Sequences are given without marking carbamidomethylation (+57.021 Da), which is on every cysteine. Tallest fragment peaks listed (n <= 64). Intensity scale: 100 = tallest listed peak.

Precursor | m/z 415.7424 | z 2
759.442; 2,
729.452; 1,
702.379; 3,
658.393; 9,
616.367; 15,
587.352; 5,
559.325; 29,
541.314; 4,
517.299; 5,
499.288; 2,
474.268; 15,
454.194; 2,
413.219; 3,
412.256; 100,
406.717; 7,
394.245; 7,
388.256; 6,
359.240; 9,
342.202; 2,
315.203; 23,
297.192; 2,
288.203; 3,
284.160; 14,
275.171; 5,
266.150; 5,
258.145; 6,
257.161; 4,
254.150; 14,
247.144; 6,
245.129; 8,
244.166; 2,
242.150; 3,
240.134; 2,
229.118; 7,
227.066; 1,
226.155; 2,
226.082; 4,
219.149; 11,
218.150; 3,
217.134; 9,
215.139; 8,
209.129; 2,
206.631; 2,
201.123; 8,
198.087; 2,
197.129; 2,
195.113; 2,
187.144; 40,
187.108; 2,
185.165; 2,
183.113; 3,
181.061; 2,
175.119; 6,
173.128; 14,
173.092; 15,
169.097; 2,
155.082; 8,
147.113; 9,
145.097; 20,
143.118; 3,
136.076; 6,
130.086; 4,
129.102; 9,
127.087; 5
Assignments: 147.113 is y1; 218.150 is y2; 315.203 is y3; 412.256 is y4; 206.631 is y4++; 559.325 is y5; 658.393 is y6; 759.442 is y7; 173.092 is b2; 129.102 is y1-H2O; 130.086 is y1-NH3; 201.123 is y2-NH3; 297.192 is y3-H2O; 394.245 is y4-H2O; 155.082 is b2-H2O; 254.150 is b3-H2O; 145.097 is a2; 244.166 is a3; 169.097 is internal PA; 195.113 is internal PP; 217.134 is internal FP-CO; 219.149 is internal VF-CO; 245.129 is internal FP; 247.144 is internal VF; 266.150 is internal PPA; 413.219 is internal FPPA
Top hit: ATVFPPAK (secure)
PTMs: none
Formula: C40H63N9O10
Calculated mass: 829.4698 Da
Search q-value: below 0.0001
Order not fixed by the main ion series: none

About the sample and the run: The study covers Sulfurospirillum multivorans and Sulfurospirillum cavolei NBRC 109482. Conditions of this sample: material: cells; extract: crude extract, short SDS gel cleanup. The peptides result from digestion with trypsin. MS2 spectra: HCD, acquired on Orbitrap Fusion.